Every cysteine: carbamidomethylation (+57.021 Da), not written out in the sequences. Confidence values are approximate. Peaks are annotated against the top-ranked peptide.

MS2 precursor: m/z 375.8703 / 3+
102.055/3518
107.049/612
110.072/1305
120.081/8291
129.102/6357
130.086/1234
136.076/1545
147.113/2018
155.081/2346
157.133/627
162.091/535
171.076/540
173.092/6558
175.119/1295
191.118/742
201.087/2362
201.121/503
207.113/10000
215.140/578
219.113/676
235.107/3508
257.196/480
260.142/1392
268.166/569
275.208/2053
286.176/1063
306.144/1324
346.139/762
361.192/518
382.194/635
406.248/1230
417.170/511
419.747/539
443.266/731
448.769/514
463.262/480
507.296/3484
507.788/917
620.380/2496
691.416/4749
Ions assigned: 147.113 = y1; 275.208 = y2; 406.248 = y3; 507.296 = y4; 620.380 = y5; 691.416 = y6; 419.747 = y7++; 463.262 = y8++; 201.087 = b2; 129.102 = y1-H2O; 130.086 = y1-NH3; 257.196 = y2-H2O; 173.092 = a2; 191.118 = internal FA-CO; 207.113 = internal SF-CO; 215.140 = internal LT; 219.113 = internal FA; 235.107 = internal SF; 260.142 = internal MK; 268.166 = internal ALT-H2O; 286.176 = internal ALT; 306.144 = internal SFA; 361.192 = internal TMK; 102.055 = imm(E); 120.081 = imm(F)
Match: AESFALTMKK
Certainty: 0.99
Next best: none
Organism: Mus musculus; Observed mass: 1124.589 Da; Residues whose order the peaks leave open: A1-E2

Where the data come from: The sample was prepared from Mus musculus. Sample details: genotype: wild type; material: kidney; extract: integral membrane fraction (carbonate-extracted); time: adult. Enzyme used for proteolysis: trypsin.